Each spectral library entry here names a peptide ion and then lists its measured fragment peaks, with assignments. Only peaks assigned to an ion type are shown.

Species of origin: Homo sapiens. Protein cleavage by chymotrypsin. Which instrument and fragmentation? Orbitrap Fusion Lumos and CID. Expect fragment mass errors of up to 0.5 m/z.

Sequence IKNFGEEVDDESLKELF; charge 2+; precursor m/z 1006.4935
536.41 58 y4
689.46 43 b6
736.57 46 y6
818.49 45 b7
858.70 156 b15-H2O^2+
865.54 88 y7
866.56 49 y7 13C
867.45 190 b15^2+
917.58 91 b8
918.63 53 b8 13C
924.27 999 b16^2+
980.53 130 y8
981.52 60 y8 13C
1032.54 142 b9
1033.54 78 b9 13C
1095.59 78 y9
1096.60 40 y9 13C
1147.61 151 b10
1148.55 82 b10 13C
1194.65 50 y10
1195.61 32 y10 13C
1276.65 70 b11
1277.64 43 b11 13C
1323.70 43 y11
1324.68 37 y11 13C
1363.68 47 b12
1459.70 29 b13-NH3
1476.73 130 b13
1477.71 88 b13 13C
1509.74 52 y13
1510.69 40 y13 13C
1604.77 45 b14
1605.75 49 b14 13C
1656.78 31 y14
1770.82 50 y15
1771.83 48 y15 13C
Assignment confidence: 0.99